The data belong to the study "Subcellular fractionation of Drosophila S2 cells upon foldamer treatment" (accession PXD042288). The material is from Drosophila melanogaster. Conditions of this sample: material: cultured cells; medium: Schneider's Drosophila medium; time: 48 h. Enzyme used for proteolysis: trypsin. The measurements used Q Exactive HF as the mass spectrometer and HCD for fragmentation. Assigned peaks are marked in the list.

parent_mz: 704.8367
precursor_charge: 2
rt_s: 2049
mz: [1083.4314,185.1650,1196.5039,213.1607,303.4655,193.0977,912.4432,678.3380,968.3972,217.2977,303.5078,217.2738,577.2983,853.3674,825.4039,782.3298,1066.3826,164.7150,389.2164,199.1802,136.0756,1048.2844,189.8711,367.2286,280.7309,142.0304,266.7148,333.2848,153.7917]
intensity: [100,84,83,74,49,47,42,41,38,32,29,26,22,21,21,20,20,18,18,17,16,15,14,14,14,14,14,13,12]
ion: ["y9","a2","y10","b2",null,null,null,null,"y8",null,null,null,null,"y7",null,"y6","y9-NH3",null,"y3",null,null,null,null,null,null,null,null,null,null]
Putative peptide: VLIDDAM[Dioxidation]TENQK
Estimated confidence: 0.85
Lower-ranked matches: nothing close
PTMs: dioxidation on M7 | Elemental formula: C57H97N15O24S | Theoretical neutral mass: 1407.6552 Da | Backbone bonds with an ion: 6 of 11 | Source protein: serine--tRNA ligase (SerRS, Q9VQL1) | Position in protein: 110-121 | Observed mass: 1407.659 Da